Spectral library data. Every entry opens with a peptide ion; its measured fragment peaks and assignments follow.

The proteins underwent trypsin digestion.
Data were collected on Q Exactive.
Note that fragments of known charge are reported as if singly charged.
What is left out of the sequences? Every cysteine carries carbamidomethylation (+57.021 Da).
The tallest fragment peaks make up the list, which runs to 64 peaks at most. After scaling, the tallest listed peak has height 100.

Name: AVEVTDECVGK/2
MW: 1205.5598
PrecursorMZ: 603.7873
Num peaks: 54
102.055 4 immonium E
127.087 3
128.107 4
129.103 5 y1-H2O
143.118 100 a2
147.076 4
147.113 4 y1
158.091 2
171.112 65 b2
173.129 8 internal VT-CO
175.119 11
183.113 9 internal VT-H2O
186.123 2 y2-H2O
187.108 4 y2-NH3
199.072 3 internal TD-H2O
201.122 20 internal VT
204.134 16 y2
211.110 3 internal VE-H2O
215.104 4
217.082 7 internal TD
229.119 8 internal VE
244.129 3
245.077 5 internal DE
260.160 2
271.175 3
290.079 3 internal EC
298.141 6 internal VTD-H2O
300.155 22 b3
303.204 6 y3
312.155 3
314.099 3
316.151 6 internal VTD
344.146 5
346.125 3 internal TDE
369.224 2
405.106 4 internal DEC
409.172 2
413.161 3
415.145 2
463.234 13 y4
506.156 2 internal TDEC
514.208 2
574.255 4
585.333 7
587.886 2
592.272 9 y5
707.304 14 y6
805.391 4
808.346 39 y7
906.437 5
907.416 13 y8
1036.462 12 y9
1037.451 3
1230.855 2
Certainty: confident

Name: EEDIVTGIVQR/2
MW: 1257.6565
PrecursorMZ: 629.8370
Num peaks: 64
102.055 6 a1
116.071 2
120.081 9
124.112 8
129.066 3
136.075 6
153.102 2
158.092 3 y1-NH3
167.082 3
173.128 2 internal VT-CO
175.119 20 y1
183.113 3 internal VT-H2O
185.165 2
195.076 8
199.181 4
201.122 25 internal VT
213.087 9
217.117 7
228.135 3 internal VQ
229.118 9 internal DI
231.097 15 a2
235.107 4
240.135 2
241.081 33 b2-H2O
244.980 2
245.077 4 internal ED
246.978 3
249.122 2
259.091 7 b2
269.124 2
272.160 3 internal TGI
286.150 8 y2-NH3
303.177 9 y2
328.151 2
338.097 2
340.151 2 internal EDI-H2O
350.074 38
352.071 59
356.108 45 b3-H2O
358.158 2 internal EDI
361.221 3
371.228 2 internal IVTG
374.118 20 b3
385.218 5 y3-NH3
402.244 10 y3
411.227 2
423.187 3
441.197 29
459.207 6 a4
469.192 10 b4-H2O
473.187 2
476.244 4
487.201 2 b4
515.330 4 y4
568.257 2 b5-H2O
572.349 38 y5
639.307 6
673.396 100 y6
754.445 4
770.332 2
772.464 83 y7
867.397 2
885.542 15 y8
1000.570 22 y9
Certainty: confident

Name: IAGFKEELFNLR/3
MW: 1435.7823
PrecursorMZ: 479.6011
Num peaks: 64
101.107 2 immonium K
103.054 2
110.071 2
120.080 56 immonium F
127.050 2
129.102 100
130.086 4
136.075 5
147.112 5
157.133 31 a2
158.092 3 y1-NH3
159.091 2
170.092 3
175.118 15 y1
177.101 9
185.128 12 b2
195.112 3
200.139 3
201.123 3
204.134 2
213.122 2
218.095 2
233.164 3
240.134 4 internal KE-H2O
244.165 2
248.159 2
258.144 3 internal KE
262.118 3 internal FN
271.175 2 y2-NH3
276.170 8 internal FK
280.016 2
282.015 5
288.202 5 y2
330.263 1
333.190 2 internal GFK
351.229 3
369.241 9
375.201 2 internal LFN
385.218 4 y3-NH3
398.269 1
402.244 14 y3
434.289 3
443.290 3
444.222 3
461.297 6
462.233 3 internal GFKE
515.258 3
533.268 4
549.312 24 y4
577.319 3
662.397 24 y5
662.855 9
712.318 2
773.422 3 y6-H2O
775.389 3 b7
791.437 34 y6
902.468 8 y7-H2O
920.479 61 y7
957.475 8
1031.549 6 y8-NH3
1048.576 34 y8
1195.643 4 y9
1252.659 7 y10
1306.679 3 y11-NH3
Certainty: confident

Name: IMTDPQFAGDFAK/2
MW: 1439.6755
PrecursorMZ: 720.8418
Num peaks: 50
101.071 2 immonium Q
104.052 3 immonium M
110.071 1
115.086 2
120.080 4 immonium F
124.111 2
129.101 3 y1-H2O
130.085 2 y1-NH3
147.112 4 y1
165.047 2
169.132 27
173.127 2
175.118 1
183.112 1
197.127 2
201.122 3 y2-NH3
212.102 1
217.135 31 a2
218.148 2 y2
226.117 9
228.133 1
228.968 1
233.094 2
244.090 1 internal AGD
244.978 10
245.130 10 b2
245.184 4
246.976 13
276.133 2 internal FAG
288.201 2
330.108 2 internal MTD-H2O
346.176 1 b3
348.119 2 internal MTD
365.216 3 y3
373.185 2 internal PQF
390.000 2
391.006 63
391.156 1 internal FAGD
393.005 100
443.192 1 b4-H2O
506.254 1
537.263 5 y5
608.297 7 y6
616.269 3 internal PQFAGD
647.304 1
755.365 9 y7
963.444 2 y9-NH3
980.474 28 y9
1095.495 2 y10
1196.544 5 y11
Certainty: confident